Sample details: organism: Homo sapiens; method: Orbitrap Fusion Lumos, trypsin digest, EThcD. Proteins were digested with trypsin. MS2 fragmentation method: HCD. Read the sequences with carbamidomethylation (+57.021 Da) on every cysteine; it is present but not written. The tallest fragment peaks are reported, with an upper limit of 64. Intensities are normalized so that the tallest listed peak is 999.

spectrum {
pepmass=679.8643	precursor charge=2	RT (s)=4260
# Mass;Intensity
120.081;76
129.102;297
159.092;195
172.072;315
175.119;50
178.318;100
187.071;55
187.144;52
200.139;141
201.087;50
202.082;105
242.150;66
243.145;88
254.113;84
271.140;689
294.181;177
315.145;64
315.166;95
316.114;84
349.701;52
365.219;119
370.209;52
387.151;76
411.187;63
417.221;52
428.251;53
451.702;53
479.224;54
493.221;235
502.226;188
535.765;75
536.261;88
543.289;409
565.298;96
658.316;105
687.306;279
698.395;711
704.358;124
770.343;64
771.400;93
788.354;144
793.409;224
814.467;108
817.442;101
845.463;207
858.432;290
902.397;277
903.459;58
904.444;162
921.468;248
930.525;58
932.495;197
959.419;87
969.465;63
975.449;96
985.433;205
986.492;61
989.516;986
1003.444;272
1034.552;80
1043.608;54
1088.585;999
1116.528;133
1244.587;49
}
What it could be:
- NGVVGSFPALNQR | near certain, 99%
Calculated mass: 1357.7102 Da
Error: +2.8 ppm
Bonds covered: 8 of 12
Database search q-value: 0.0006
Order taken from the database: N1-G2, P8-L10, N11-Q12
Ions assigned:
120.081  imm(F)
172.072  b2
175.119  y1
243.145  a3
254.113  b3-NH3
271.140  b3
349.701  y6(2+)
370.209  b4
417.221  y3
698.395  y6
845.463  y7
932.495  y8
989.516  y9
1088.585  y10
Further peaks fit a co-eluting peptide: TQRDADTNTLQLDAEAKF, 3+, precursor 679.67. Ions: y2 294.181, y3 365.219, y5 565.298, b6 687.306, b7 788.354, y7 793.409, b8 902.397, y8 921.468, b9 1003.444, y9 1034.552, b10 1116.528, b11 1244.587